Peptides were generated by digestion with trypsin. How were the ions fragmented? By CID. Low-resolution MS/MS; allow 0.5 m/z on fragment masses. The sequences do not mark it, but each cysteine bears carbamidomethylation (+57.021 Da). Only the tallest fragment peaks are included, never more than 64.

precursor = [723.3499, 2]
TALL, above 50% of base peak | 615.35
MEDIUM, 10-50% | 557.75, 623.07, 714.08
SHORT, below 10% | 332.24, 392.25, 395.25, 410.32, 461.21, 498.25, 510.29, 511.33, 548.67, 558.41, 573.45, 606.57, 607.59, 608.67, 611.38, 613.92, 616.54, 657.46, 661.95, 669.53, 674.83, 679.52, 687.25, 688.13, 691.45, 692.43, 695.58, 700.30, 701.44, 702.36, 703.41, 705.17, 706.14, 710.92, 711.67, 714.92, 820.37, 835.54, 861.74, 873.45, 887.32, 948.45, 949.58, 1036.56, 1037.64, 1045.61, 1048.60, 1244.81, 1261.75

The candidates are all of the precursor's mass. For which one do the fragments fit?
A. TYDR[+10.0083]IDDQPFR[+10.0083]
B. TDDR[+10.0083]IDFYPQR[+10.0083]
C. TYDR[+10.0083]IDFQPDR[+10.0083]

Option B. b and y ions that find a matching peak: 3 for A, 12 for B and 3 for C.

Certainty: 99%
Peak identities:
615.35,y9++
557.75,y8++
714.08,precursor-H2O++
1036.56,b8
392.25,y3-H2O
606.57,y9-H2O++
410.32,y3
835.54,y6
948.45,y7
573.45,y4
949.58,y7 M+1
1037.64,b8 M+1